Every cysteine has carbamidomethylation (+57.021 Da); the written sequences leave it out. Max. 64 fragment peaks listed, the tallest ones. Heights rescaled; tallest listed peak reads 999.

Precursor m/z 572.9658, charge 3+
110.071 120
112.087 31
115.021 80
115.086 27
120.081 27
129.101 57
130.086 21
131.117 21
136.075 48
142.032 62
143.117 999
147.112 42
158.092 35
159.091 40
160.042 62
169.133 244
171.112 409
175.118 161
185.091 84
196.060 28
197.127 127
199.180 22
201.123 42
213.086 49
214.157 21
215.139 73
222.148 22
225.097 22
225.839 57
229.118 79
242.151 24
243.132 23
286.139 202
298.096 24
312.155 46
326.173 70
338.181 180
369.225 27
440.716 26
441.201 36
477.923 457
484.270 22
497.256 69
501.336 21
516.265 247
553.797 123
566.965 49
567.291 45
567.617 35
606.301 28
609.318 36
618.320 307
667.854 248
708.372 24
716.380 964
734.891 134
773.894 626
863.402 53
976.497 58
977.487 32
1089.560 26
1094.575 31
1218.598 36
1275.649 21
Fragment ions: y1 (175.118) | y2 (338.181) | y6^2+ (440.716) | y7^2+ (497.256) | y8^2+ (553.797) | y9^2+ (618.320) | y10^2+ (667.854) | y11^2+ (716.380) | y11^3+ (477.923) | y12^2+ (773.894) | y12^3+ (516.265) | b2 (171.112) | b3 (286.139) | b10 (1094.575) | y1-NH3 (158.092) | y4-NH3 (606.301) | y6-NH3 (863.402) | y8-NH3 (1089.560) | y9-NH3 (1218.598) | y9-H2O^2+ (609.318) | a2 (143.117) | parent-H2O^3+ (566.965) | parent-NH3^3+ (567.291) | int. PV-CO (169.133) | int. DP-CO (185.091) | int. PV (197.127) | int. LD-CO (201.123) | int. DP (213.086) | int. EI-CO (215.139) | int. LD (229.118) | int. LQ (242.151) | int. EI (243.132) | int. DPV (312.155) | int. LDP (326.173) | immonium R-NH3 (112.087) | immonium Y (136.075)
Best candidate: GLDPVEILQEREYR - 99%
Molecular formula: C75H121N21O25
Calculated monoisotopic mass: 1715.8842 Da
Precursor error: -5.0 ppm
Bonds covered: 10 of 13
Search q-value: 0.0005
Order not fixed by the main ion series: G1-L2, Q9-E10, R11-E12

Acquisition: Species sampled: Homo sapiens. Conditions of this sample: strain: Expi293F; material: purified recombinant PBAF complex bound to acetylated nucleosome; treatment: DSS cross-linking with ADP-BeF3. Proteolysis was carried out with trypsin. How were the spectra acquired? On Q Exactive, using HCD.